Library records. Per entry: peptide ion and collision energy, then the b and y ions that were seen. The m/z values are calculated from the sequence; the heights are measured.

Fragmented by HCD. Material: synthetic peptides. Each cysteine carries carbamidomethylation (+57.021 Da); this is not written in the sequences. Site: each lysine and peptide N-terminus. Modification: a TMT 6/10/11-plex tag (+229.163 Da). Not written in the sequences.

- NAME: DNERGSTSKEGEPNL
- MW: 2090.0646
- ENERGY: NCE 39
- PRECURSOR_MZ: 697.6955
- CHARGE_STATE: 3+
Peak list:
132.102   97 "y1"
246.145   458 "y2"
343.198   999 "y3"
345.197   735 "b1"
372.696   319 "b4(2+)"
401.206   97 "b5(2+)"
444.722   55 "b6(2+)"
459.240   250 "b2"
472.240   28 "y4"
538.762   28 "b8(2+)"
588.283   361 "b3"
717.391   42 "b9(2+)"
744.384   83 "b4"
752.402   125 "y12(2+)"
781.912   139 "b10(2+)"
801.405   42 "b5"
810.423   111 "b11(2+)"
816.923   42 "y13(2+)"
873.945   222 "y14(2+)"
874.944   361 "b12(2+)"
888.437   42 "b6"
980.492   55 "b14(2+)"
1076.517   55 "b8"
1347.695   28 "y11"
END

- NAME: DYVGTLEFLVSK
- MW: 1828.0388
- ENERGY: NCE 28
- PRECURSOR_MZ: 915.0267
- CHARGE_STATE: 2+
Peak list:
345.197   569 "b1"
376.276   470 "y1"
463.308   999 "y2"
508.260   460 "b2"
562.376   480 "y3"
607.329   719 "b3"
664.350   210 "b4"
675.460   330 "y4"
765.398   280 "b5"
822.529   410 "y5"
878.482   310 "b6"
951.571   370 "y6"
1007.525   340 "b7"
1064.655   190 "y7"
1154.593   190 "b8"
1165.703   90 "y8"
1222.724   400 "y9"
1267.677   130 "b9"
1321.793   90 "y10"
1366.746   180 "b10"
1453.778   70 "b11"
1484.856   120 "y11"
END

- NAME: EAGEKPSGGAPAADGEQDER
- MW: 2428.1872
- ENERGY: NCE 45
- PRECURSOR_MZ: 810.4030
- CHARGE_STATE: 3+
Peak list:
175.119   509 "y1"
304.162   999 "y2"
359.213   260 "b1"
419.188   40 "y3"
430.250   130 "b2"
487.271   190 "b3"
547.247   120 "y4"
607.843   50 "b8(2+)"
616.314   240 "b4"
636.353   130 "b9(2+)"
671.872   180 "b10(2+)"
733.311   679 "y6"
755.917   30 "b12(2+)"
848.338   60 "y7"
848.949   40 "b14(2+)"
919.375   40 "y8"
973.572   40 "b5"
990.412   30 "y9"
1035.998   20 "y19(2+)"
1087.465   110 "y10"
1215.524   30 "y12"
1272.545   30 "y13"
1456.630   70 "y15"
END

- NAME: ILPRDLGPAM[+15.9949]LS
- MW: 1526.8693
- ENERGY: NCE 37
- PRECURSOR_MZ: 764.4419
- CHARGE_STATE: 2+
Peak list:
106.050   12 "y1"
219.134   158 "y2"
343.254   999 "b1"
366.169   73 "y3"
456.338   670 "b2"
469.305   97 "b6(2+)"
497.816   195 "b7(2+)"
534.259   73 "y5"
546.342   207 "b8(2+)"
581.861   901 "b9(2+)"
591.281   37 "y6"
655.379   707 "b10(2+)"
709.492   37 "b4"
711.921   256 "b11(2+)"
824.519   183 "b5"
937.603   37 "b6"
994.625   97 "b7"
1072.546   110 "y10"
1162.715   97 "b9"
1185.630   73 "y11"
1309.750   207 "b10"
END

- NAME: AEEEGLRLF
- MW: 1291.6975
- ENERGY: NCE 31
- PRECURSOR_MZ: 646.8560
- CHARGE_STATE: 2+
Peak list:
166.086   90 "y1"
279.170   140 "y2"
301.207   150 "b1"
430.250   210 "b2"
435.271   40 "y3"
507.775   999 "b7(2+)"
548.355   20 "y4"
559.292   330 "b3"
564.317   210 "b8(2+)"
605.377   410 "y5"
688.335   410 "b4"
734.420   210 "y6"
745.357   440 "b5"
858.441   190 "b6"
863.462   140 "y7"
992.505   130 "y8"
END